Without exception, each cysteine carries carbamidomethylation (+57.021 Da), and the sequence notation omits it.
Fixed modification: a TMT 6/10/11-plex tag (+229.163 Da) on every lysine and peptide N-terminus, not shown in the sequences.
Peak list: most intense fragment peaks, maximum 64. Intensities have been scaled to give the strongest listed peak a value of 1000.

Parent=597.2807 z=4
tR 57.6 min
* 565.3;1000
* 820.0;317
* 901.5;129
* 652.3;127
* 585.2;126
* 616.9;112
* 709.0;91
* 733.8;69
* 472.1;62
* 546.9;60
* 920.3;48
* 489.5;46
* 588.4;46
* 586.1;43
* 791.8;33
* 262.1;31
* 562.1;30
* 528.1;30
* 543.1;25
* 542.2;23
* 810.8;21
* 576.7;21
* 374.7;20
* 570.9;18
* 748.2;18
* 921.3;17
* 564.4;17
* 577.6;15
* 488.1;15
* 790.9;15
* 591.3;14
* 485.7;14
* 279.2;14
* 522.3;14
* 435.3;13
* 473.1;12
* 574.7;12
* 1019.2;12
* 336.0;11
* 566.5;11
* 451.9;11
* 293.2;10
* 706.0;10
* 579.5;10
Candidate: QNLYGDYAFDANRHDDSR (very high, 99%)
Mods: only the fixed ones
Calculated monoisotopic mass: 2385.0937 Da
Intensity explained: 49%
Cleavages seen: 9 of 17
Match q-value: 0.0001
Protein: Adenomatous polyposis coli protein (Apc, Q61315)
Residues: 791-808
Precursor neutral mass: 2385.094 Da
Order not fixed by the main ion series: Q1-N2, D10-D16, S17-R18
Matched peaks: 262.1 = y2 +SR; 543.1 = y9 2+; 616.9 = y10 2+ +F; 652.3 = y11 2+ +A; 733.8 = y12 2+ +Y; 489.5 = y12 3+; 528.1 = y13 3+ +D; 820.0 = y14 2+ +G; 546.9 = y14 3+; 901.5 = y15 2+ +Y; 472.1 = b2 +QN; 585.2 = b3 +L; 920.3 = b6 +YGD; 810.8 = y14-H2O 2+; 709.0 = b10 2+ or b16 3+; 473.1 = b2 isotope; 586.1 = b3 isotope; 921.3 = b6 isotope

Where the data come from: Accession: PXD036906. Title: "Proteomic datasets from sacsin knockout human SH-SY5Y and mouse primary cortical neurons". The sample derives from Mus musculus. enzyme=trypsin. Fragmentation was done with CID. Low-resolution MS/MS; allow 0.5 m/z on fragment masses.